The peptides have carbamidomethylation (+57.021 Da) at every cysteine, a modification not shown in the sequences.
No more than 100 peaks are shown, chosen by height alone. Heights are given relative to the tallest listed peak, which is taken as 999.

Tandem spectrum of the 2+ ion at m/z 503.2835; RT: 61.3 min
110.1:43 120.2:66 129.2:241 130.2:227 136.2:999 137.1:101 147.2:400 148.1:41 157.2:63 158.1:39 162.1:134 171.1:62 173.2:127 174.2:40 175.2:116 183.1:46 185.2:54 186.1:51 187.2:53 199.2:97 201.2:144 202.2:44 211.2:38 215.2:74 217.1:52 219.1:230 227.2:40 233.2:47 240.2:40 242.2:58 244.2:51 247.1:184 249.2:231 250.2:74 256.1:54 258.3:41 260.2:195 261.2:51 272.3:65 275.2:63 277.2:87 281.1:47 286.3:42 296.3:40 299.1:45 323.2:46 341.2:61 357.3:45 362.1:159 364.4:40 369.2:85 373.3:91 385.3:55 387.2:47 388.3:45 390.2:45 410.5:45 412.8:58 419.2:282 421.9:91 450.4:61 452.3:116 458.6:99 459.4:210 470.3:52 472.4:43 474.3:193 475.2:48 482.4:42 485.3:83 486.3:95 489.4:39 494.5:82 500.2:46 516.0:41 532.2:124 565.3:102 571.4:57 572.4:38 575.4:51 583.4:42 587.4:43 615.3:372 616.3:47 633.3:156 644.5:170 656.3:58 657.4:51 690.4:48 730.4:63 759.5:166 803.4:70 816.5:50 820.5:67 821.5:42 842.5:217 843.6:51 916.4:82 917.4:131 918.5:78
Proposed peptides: {"(+26.02)-YGDGITLIK": "90%"}
Mods: an acetaldehyde adduct on the N-terminus; Matched intensity: 45%; Bond coverage: 8 of 8; Residues whose order the peaks leave open: none
Matched peaks: 147.2 y(1), 260.2 y(2), 373.3 y(3), 474.3 y(4), 587.4 y(5), 644.5 y(6), 759.5 y(7), 816.5 y(8), 247.1 b(2), 362.1 b(3), 419.2 b(4), 532.2 b(5), 633.3 b(6), 129.2 y(1)-H2O, 242.2 y(2)-H2O, 615.3 b(6)-H2O, 162.1 a(1), 219.1 a(2), 494.5 prec-H2O^2, 136.2 imm(Y), 475.2 y(4) isotope, 616.3 b(6)-H2O isotope

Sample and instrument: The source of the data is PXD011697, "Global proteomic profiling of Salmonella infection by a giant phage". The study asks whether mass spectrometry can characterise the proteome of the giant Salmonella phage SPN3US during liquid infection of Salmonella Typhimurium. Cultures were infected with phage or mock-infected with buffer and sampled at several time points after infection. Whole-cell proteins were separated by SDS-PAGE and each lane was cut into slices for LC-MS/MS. Recorded for this sample: organism: Salmonella enterica serovar Typhimurium; material: cells; medium: M9CA medium with glucose. The proteins were cleaved with trypsin. Measured on Orbitrap Fusion Lumos. The fragment scans are low resolution (about ±0.5 m/z).